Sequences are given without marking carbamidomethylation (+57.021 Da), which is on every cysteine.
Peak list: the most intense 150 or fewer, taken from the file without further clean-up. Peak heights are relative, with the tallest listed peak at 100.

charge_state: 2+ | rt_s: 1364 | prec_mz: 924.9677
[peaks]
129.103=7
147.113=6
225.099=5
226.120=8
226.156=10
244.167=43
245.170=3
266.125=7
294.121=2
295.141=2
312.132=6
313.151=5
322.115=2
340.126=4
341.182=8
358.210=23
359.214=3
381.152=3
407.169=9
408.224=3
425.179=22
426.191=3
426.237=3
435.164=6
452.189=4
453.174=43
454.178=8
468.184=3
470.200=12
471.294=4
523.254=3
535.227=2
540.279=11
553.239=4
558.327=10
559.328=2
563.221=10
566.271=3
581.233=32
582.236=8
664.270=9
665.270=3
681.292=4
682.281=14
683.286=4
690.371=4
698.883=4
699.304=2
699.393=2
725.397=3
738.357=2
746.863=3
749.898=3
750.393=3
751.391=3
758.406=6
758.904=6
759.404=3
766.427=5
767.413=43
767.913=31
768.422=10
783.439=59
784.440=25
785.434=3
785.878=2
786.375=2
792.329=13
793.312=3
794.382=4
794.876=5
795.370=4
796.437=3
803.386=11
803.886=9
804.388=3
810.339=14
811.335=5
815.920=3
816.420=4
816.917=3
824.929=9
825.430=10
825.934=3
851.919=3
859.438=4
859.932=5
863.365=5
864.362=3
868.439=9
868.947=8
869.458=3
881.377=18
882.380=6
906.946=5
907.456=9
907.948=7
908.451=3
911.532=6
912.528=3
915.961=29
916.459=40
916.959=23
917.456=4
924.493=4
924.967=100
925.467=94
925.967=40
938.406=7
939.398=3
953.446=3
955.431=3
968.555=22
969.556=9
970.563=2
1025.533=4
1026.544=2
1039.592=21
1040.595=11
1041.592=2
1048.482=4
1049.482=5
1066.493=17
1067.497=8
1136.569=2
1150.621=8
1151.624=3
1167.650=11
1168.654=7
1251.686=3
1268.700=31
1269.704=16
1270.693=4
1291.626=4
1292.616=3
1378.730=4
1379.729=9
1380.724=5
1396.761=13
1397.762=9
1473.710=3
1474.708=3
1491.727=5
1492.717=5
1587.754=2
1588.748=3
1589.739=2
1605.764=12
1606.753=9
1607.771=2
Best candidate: (ac)-ASDHQTQAGKPQSLNPK (confidence 99%)
Modified residues: acetylation on the N-terminus
Theoretical neutral mass: 1847.9126 Da
Precursor mass error: +4.5 ppm
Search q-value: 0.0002
Order taken from the database: P11-Q12
Assigned peaks: 147.113 is y1, 244.167 is y2, 358.210 is y3, 471.294 is y4, 558.327 is y5, 783.439 is y7, 911.532 is y8, 968.555 is y9, 1039.592 is y10, 1167.650 is y11, 1268.700 is y12, 1396.761 is y13, 698.883 is y13++, 767.413 is y14++, 824.929 is y15++, 868.439 is y16++, 453.174 is b4, 581.233 is b5, 682.281 is b6, 810.339 is b7, 881.377 is b8, 938.406 is b9, 1066.493 is b10, 1491.727 is b14, 1605.764 is b15, 803.386 is b15++, 851.919 is b16++, 129.103 is y1-H2O, 226.156 is y2-H2O, 341.182 is y3-NH3, 1150.621 is y11-NH3, 1379.729 is y13-NH3, 690.371 is y13-NH3++, 758.406 is y14-H2O++, 758.904 is y14-NH3++, 815.920 is y15-H2O++, 816.420 is y15-NH3++, 859.438 is y16-H2O++, 859.932 is y16-NH3++, 435.164 is b4-H2O, 563.221 is b5-H2O, 664.270 is b6-H2O, 792.329 is b7-H2O, 793.312 is b7-NH3, 863.365 is b8-H2O, 1048.482 is b10-H2O, 1473.710 is b14-H2O, 1474.708 is b14-NH3, 1587.754 is b15-H2O, 1588.748 is b15-NH3, 794.382 is b15-H2O++, 794.876 is b15-NH3++, 425.179 is a4, 553.239 is a5, 915.961 is precursor-H2O++, 916.459 is precursor-NH3++, 924.967 is precursor++, 226.120 is int. PQ, 266.125 is int. HQ, 295.141 is int. PQS-H2O, 313.151 is int. PQS, 322.115 is int. SDH-H2O, 340.126 is int. SDH, 381.152 is int. DHQ, 426.237 is int. PQSL, 468.184 is int. SDHQ, 540.279 is int. PQSLN, 245.170 is y2 iso1, 359.214 is y3 iso1, 454.178 is b4 iso1, 559.328 is y5 iso1, 582.236 is b5 iso1, 665.270 is b6-H2O iso1, 683.286 is b6 iso1, 759.404 is y14-NH3++ iso1, 767.913 is y14++ iso1, 784.440 is y7 iso1, 795.370 is b15-NH3++ iso1, 803.886 is b15++ iso1, 804.388 is b15++ iso2, 811.335 is b7 iso1, 816.917 is y15-NH3++ iso1, 825.430 is y15++ iso1, 825.934 is y15++ iso2, 864.362 is b8-H2O iso1, 868.947 is y16++ iso1, 882.380 is b8 iso1, 912.528 is y8 iso1, 916.959 is precursor-NH3++ iso1, 917.456 is precursor-NH3++ iso2, 925.467 is precursor++ iso1, 925.967 is precursor++ iso2, 969.556 is y9 iso1, 970.563 is y9 iso2, 1040.595 is y10 iso1, 1041.592 is y10 iso2, 1049.482 is b10-H2O iso1, 1067.497 is b10 iso1, 1151.624 is y11-NH3 iso1, 1168.654 is y11 iso1, 1269.704 is y12 iso1, 1380.724 is y13-NH3 iso1, 1397.762 is y13 iso1, 1589.739 is b15-NH3 iso1

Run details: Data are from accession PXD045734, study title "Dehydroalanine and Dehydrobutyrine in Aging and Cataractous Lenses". Sample from Homo sapiens. The sample: material: lens fiber cells; extract: urea-insoluble fraction; lens region: outer nucleus. Proteolysis was carried out with trypsin. Setup: Q Exactive, HCD.